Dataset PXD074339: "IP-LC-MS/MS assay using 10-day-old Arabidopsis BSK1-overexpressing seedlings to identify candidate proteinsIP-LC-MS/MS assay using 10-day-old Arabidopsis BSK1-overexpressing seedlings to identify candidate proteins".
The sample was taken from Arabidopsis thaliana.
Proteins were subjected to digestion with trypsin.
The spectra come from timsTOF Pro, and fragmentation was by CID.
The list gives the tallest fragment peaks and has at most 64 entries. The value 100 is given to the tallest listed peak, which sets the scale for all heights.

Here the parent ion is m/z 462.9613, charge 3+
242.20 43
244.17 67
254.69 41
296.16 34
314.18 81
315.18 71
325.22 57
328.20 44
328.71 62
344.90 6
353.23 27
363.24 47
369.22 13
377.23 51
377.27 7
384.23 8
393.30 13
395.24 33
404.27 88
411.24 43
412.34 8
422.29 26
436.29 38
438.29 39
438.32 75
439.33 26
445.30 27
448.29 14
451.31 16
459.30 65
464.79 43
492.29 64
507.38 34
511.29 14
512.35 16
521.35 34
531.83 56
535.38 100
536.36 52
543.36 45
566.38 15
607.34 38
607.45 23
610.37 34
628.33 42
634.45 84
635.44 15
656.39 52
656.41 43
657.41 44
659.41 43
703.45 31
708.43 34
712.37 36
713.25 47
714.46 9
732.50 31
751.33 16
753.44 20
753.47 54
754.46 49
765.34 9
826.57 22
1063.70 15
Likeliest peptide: VKPLYIRVSRR, tentative, 60%; or something else, tentative, 40%
Precursor neutral mass: 1385.862 Da
Peak assignments:
242.20 43 unknown
244.17 67 unknown
254.69 41 unknown
296.16 34 unknown
314.18 81 unknown
315.18 71 unknown
325.22 57 b3
328.20 44 unknown
328.71 62 y5-NH3^2+
344.90 6 unknown
353.23 27 unknown
363.24 47 unknown
369.22 13 unknown
377.23 51 unknown
377.27 7 unknown
384.23 8 unknown
393.30 13 unknown
395.24 33 unknown
404.27 88 unknown
411.24 43 unknown
412.34 8 unknown
422.29 26 unknown
436.29 38 unknown
438.29 39 unknown
438.32 75 unknown
439.33 26 unknown
445.30 27 unknown
448.29 14 unknown
451.31 16 unknown
459.30 65 unknown
464.79 43 unknown
492.29 64 unknown
507.38 34 unknown
511.29 14 unknown
512.35 16 unknown
521.35 34 unknown
531.83 56 y8^2+
535.38 100 unknown
536.36 52 unknown
543.36 45 unknown
566.38 15 unknown
607.34 38 unknown
607.45 23 unknown
610.37 34 unknown
628.33 42 unknown
634.45 84 unknown
635.44 15 unknown
656.39 52 y5-NH3
656.41 43 unknown
657.41 44 unknown
659.41 43 unknown
703.45 31 unknown
708.43 34 unknown
712.37 36 unknown
713.25 47 unknown
714.46 9 b6
732.50 31 unknown
751.33 16 unknown
753.44 20 unknown
753.47 54 unknown
754.46 49 unknown
765.34 9 unknown
826.57 22 unknown
1063.70 15 unknown